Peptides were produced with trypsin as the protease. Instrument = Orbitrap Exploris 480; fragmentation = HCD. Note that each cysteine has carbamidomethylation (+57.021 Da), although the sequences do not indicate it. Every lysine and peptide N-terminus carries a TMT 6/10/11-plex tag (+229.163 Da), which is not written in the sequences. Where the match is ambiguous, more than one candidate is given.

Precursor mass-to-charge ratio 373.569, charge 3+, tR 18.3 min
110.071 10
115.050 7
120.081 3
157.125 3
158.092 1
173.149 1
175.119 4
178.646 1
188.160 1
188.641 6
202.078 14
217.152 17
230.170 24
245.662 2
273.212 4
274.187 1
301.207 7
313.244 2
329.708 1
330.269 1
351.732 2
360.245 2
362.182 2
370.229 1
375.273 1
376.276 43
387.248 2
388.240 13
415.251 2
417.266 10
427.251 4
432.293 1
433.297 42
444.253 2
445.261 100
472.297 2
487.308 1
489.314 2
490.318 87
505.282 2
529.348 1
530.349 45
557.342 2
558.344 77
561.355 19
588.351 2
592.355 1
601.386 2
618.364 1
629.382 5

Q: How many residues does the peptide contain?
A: 8 residues.

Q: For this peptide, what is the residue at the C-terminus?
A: Lysine, symbol K.

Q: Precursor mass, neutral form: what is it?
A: 1117.685 Da, the result of (m/z minus 1.00728) times 3.

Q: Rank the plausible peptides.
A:
  ASGLAGGK: 99%

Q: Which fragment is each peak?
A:
  445.261 b3
  490.318 y3
  558.344 b4
  530.349 a4
  376.276 y1
  433.297 y2
  230.170 intact tag
  561.355 y4
  217.152 y2^2
  388.240 b2
  417.266 a3
  115.050 int. GG
  301.207 b1
  188.641 y1^2
  629.382 b5
  273.212 a1
  427.251 b3-18
  360.245 a2
  245.662 y3^2
  601.386 a5
  370.229 b2-18

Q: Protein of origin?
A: Phosphoribosylamine--glycine ligase (purD, A0A0N0ZY82, Chryseobacterium indologenes), residues 142 to 149 (shared; other genes: 1).